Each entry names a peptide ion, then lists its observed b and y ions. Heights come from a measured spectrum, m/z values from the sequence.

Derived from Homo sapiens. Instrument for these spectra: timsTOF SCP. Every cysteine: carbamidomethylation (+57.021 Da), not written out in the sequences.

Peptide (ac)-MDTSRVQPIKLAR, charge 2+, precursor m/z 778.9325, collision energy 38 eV
289.085 312 b2
390.133 422 b3
487.335 202 y4
600.419 312 y5
633.266 697 b5
697.472 422 y6
732.334 431 b6
924.599 1000 y8

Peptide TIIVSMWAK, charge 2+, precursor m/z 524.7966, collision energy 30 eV
215.139 700 b2
218.150 400 y2
328.223 709 b3
404.229 664 y3
535.270 573 y4
622.302 809 y5
721.370 1000 y6
834.454 682 y7

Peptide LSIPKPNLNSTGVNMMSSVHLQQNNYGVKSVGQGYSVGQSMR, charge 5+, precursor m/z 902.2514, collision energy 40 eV
489.293 469 b9^2
521.250 688 y4
539.355 240 b5
578.271 594 y5
583.332 823 b11^2
585.272 729 y11^2
661.377 500 b13^2
677.340 771 y6
764.372 385 y7
783.919 948 b15^2
863.535 521 b8
901.946 719 y17^2
927.435 125 y8
936.471 750 b18^2
958.968 1000 y18^2
977.578 94 b9
984.457 271 y9
1064.610 208 b10
1169.537 208 y11

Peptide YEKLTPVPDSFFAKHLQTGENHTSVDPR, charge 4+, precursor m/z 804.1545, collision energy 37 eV
272.172 1000 y2
387.199 219 y3
406.206 190 y7^2
421.208 98 b3
522.274 317 b9^2
534.292 488 b4
573.299 239 y5
635.340 307 b5
670.813 259 y12^2
674.347 185 y6
732.393 263 b6
831.461 117 b7
859.932 210 y15^2
895.451 307 y16^2
925.449 127 y8
937.496 93 b16^2
1042.519 98 y18^2
1043.541 132 b9
1192.075 200 y21^2
1453.703 181 y13

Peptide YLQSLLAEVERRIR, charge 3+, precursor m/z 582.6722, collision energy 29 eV
277.155 309 b2
288.203 364 y2
405.213 382 b3
492.245 446 b4
514.802 709 y8^2
571.344 491 y9^2
605.329 418 b5
627.886 1000 y10^2
671.402 636 y11^2
718.413 391 b6
735.431 418 y12^2
791.973 909 y13^2

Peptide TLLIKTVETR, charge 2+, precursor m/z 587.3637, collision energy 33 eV
215.139 362 b2
276.167 463 y2
328.223 499 b3
405.209 155 y3
441.307 154 b4
504.278 549 y4
569.402 104 b5
605.325 946 y5
670.450 45 b6
733.420 1000 y6
846.504 568 y7
898.561 93 b8
959.588 191 y8
999.608 44 b9
1072.672 41 y9

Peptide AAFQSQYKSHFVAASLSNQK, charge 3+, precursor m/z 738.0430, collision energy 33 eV
275.171 423 y2
290.150 769 b3
389.214 673 y3
409.722 808 y8^2
418.208 519 b4
476.246 567 y4
505.241 606 b5
506.248 202 b9^2
574.778 577 b10^2
589.330 461 y5
601.320 702 y11^2
633.299 606 b6
644.836 827 y12^2
648.312 1000 b11^2
676.362 827 y6
697.846 789 b12^2
708.883 490 y13^2
733.365 500 b13^2
747.400 404 y7
768.883 750 b14^2
790.415 625 y14^2
796.362 615 b7
812.399 798 b15^2
818.437 606 y8
854.444 510 y15^2
868.941 404 b16^2
897.960 664 y16^2
917.505 865 y9
924.457 135 b8
961.990 510 y17^2
969.479 692 b18^2
1011.489 760 b9
1033.508 808 b19^2
1035.524 452 y18^2
1064.573 375 y10
1148.548 500 b10

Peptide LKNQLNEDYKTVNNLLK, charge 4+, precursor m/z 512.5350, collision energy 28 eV
260.197 279 y2
356.229 583 b3
484.288 620 b4
601.367 329 y5
604.338 709 y10^2
700.435 861 y6
711.415 380 b6
725.880 1000 y12^2
780.904 494 b13^2
894.468 570 b15^2
929.578 734 y8